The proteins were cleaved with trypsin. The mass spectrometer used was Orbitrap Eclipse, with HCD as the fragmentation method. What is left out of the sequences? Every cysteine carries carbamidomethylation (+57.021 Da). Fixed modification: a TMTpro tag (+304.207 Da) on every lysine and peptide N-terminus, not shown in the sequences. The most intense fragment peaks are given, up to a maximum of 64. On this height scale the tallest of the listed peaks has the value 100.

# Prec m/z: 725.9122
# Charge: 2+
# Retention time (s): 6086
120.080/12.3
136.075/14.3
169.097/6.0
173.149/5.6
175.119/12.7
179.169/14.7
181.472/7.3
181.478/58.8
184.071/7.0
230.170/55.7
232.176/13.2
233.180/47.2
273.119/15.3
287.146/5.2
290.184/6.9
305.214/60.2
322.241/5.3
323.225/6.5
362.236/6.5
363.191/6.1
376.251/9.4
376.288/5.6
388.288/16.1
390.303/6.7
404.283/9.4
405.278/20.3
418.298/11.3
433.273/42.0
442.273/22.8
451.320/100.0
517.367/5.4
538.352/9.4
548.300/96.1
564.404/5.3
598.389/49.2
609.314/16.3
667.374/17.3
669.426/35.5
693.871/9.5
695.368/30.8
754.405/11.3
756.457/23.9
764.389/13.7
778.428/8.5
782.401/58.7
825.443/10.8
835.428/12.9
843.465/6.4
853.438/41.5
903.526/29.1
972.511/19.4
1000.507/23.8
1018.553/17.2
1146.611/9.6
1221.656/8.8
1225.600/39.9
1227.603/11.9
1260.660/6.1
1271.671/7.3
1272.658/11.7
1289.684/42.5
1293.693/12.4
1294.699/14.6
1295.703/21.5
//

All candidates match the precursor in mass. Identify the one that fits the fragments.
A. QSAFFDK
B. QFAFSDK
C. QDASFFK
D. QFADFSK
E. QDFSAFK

E

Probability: 0.99
Matched peaks: 120.080 imm(F), 305.214 intact tag, 405.278 a1, 433.273 b1, 451.320 y1, 548.300 b2, 598.389 y2, 667.374 a3, 669.426 y3, 695.368 b3, 754.405 a4, 756.457 y4, 764.389 b4-H2O, 782.401 b4, 825.443 a5, 835.428 b5-H2O, 853.438 b5, 903.526 y5, 972.511 a6, 1000.507 b6, 1018.553 y6